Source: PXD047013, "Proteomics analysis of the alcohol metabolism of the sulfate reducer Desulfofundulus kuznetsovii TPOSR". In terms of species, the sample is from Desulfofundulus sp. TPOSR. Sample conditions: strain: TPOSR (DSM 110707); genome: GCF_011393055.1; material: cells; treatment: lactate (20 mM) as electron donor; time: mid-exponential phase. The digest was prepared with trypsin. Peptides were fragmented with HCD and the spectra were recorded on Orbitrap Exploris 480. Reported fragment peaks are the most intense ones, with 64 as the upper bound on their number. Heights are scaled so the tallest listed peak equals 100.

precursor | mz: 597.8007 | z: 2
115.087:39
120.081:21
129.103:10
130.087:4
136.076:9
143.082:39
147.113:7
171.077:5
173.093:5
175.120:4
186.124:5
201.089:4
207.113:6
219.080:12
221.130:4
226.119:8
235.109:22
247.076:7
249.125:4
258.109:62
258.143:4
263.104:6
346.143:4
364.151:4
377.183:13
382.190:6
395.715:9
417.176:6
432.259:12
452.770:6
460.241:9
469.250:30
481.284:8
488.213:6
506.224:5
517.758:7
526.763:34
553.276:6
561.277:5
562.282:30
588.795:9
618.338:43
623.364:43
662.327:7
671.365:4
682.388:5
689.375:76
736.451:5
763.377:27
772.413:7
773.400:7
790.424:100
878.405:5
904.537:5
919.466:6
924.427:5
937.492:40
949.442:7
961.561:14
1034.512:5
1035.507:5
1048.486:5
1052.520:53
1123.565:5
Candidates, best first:
1. AADFTAWREK, near certain, 99%
Error: +3.3 ppm | Intensity explained: 76% | Cleavages seen: 8 of 9 | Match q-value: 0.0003 | From protein: Uncharacterized conserved protein, DUF1015 family (SAMN02745219_02445, A0A1M6IWM8) | Location: 69-78
Fragment annotation: 115.087 -> a2, 120.081 -> Imm-F, 129.103 -> y1-H2O, 130.087 -> y1-NH3, 143.082 -> b2, 147.113 -> y1, 173.093 -> internal-TA, 221.130 -> internal-FT-CO, 235.109 -> internal-DF-CO, 249.125 -> internal-FT, 258.109 -> b3, 258.143 -> y2-H2O, 263.104 -> internal-DF, 346.143 -> internal-DFT-H2O, 364.151 -> internal-DFT, 395.715 -> y6^2+, 432.259 -> y3, 460.241 -> y7-H2O^2+, 469.250 -> y7^2+, 488.213 -> b5-H2O, 506.224 -> b5, 517.758 -> y8-H2O^2+, 526.763 -> y8^2+, 553.276 -> y9-H2O^2+, 562.282 -> y9^2+, 588.795 -> precursor-H2O^2+, 618.338 -> y4, 671.365 -> y5-H2O, 689.375 -> y5, 772.413 -> y6-H2O, 773.400 -> y6-NH3, 790.424 -> y6, 937.492 -> y7, 1034.512 -> y8-H2O, 1035.507 -> y8-H2O isotope, 1048.486 -> b9, 1052.520 -> y8, 1123.565 -> y9